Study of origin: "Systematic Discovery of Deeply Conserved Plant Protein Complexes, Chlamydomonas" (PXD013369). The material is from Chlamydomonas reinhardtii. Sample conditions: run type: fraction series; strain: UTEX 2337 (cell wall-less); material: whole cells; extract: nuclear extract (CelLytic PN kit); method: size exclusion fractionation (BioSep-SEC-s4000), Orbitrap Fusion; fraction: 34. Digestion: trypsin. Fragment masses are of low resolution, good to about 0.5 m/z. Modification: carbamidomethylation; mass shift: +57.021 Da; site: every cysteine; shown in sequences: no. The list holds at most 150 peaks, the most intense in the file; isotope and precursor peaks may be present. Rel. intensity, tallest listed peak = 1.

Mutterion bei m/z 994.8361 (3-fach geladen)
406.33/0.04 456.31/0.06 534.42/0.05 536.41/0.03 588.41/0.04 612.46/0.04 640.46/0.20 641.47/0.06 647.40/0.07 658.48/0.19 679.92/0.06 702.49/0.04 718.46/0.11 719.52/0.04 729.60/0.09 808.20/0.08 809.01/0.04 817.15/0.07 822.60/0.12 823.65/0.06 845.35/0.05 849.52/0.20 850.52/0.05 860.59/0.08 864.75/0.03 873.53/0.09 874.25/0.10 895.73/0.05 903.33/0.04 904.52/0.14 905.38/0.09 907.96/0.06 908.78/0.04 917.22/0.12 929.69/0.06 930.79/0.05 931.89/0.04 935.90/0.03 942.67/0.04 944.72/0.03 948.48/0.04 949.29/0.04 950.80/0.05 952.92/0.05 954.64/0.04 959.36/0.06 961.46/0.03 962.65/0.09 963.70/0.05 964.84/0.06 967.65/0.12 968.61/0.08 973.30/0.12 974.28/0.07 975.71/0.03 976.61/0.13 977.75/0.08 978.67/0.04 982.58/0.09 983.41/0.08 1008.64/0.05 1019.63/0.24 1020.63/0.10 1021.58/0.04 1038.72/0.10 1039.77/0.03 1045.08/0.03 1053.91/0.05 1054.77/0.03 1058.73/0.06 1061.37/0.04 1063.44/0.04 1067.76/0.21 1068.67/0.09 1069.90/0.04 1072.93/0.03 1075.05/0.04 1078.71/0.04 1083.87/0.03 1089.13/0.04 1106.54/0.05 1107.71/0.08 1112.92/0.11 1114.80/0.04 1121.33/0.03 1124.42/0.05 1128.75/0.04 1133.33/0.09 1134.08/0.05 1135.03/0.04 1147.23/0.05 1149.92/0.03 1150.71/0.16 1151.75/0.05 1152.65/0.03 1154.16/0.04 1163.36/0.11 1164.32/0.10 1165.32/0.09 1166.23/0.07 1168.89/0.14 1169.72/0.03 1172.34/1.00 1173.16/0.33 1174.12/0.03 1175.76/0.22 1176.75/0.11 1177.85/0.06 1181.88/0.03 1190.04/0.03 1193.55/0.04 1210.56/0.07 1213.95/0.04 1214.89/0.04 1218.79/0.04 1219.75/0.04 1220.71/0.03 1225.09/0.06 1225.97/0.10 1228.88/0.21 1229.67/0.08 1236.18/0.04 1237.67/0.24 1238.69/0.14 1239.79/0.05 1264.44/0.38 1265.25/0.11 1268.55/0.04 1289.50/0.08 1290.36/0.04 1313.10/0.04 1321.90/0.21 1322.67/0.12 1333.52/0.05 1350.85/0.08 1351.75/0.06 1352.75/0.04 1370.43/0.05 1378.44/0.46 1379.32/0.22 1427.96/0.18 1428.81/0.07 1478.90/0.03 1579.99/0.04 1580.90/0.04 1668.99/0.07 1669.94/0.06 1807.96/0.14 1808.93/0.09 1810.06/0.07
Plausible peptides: {"KVLDALPTEAHPMTQLSMGIMALQSGSR": "high"}
PTMs: none; Elemental formula: C127H216N36O40S3; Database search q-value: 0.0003; Protein: Citrate synthase (CHLRE_12g514750v5, A8JHC9); Protein positions: 157-184; Measured neutral mass: 2981.486 Da; Order taken from the database: P7-E9, P12-T14, S25-R28
Marked peaks:
406.33 y4
534.42 y5
647.40 y6
718.46 y7
849.52 y8
962.65 y9
1019.63 y10
1150.71 y11
1237.67 y12
1350.85 y13
1478.90 y14
1807.96 y17
904.52 y17++
973.30 y18++
1008.64 y19++
1172.34 y22++
1228.88 y23++
1264.44 y24++
1321.90 y25++
1378.44 y26++
1427.96 y27++
456.31 b4
640.46 b6
967.65 b9
1038.72 b10
1175.76 b11
873.53 b16++
917.22 b17++
982.58 b18++
1067.76 b20++
1133.33 b21++
1168.89 b22++
1289.50 b24++
1163.36 y22-H2O++
808.20 b15-H2O++
641.47 b6 M+1
850.52 y8 M+1
963.70 y9 M+1
968.61 b9 M+1
1039.77 b10 M+1
1151.75 y11 M+1
1176.75 b11 M+1
1238.69 y12 M+1
1351.75 y13 M+1
1808.93 y17 M+1